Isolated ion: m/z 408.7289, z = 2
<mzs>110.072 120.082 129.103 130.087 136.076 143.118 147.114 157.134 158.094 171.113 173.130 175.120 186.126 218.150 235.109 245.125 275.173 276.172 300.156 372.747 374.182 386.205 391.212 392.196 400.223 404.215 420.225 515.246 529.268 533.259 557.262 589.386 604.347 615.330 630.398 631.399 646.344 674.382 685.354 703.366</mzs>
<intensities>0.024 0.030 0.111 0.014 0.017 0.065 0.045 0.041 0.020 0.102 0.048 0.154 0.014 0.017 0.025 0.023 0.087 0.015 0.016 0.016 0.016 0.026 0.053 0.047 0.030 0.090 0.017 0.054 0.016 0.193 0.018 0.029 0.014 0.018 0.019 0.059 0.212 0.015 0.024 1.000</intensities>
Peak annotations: 129.103 y1-H2O+, 130.087 y1-NH3+, 143.118 a2+, 147.114 y1+, 171.113 b2+, 218.150 y2+, 275.173 y3+, 300.156 int GIE, 386.205 y4-H2O+, 404.215 y4+, 515.246 y5-H2O+, 533.259 y5+, 646.344 y6+, 685.354 y7-H2O+, 703.366 y7+
Match: IGIEEGAK (99%)
PTMs: none | Share of listed intensity explained: 73% | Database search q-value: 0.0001 | Precursor neutral mass: 815.443 Da | Residues the ladder does not order: none

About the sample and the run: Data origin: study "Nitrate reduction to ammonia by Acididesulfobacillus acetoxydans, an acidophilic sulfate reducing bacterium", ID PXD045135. This one is from Acididesulfobacillus acetoxydans. The sample: strain: DSM 29876; material: cells; medium: anoxic basal medium with glycerol and yeast extract; time: mid-exponential phase; treatment: sulfate as electron acceptor (20 mM sulfate). Protein cleavage by trypsin. The instrument in this experiment was Orbitrap Exploris 480; ions were fragmented by HCD.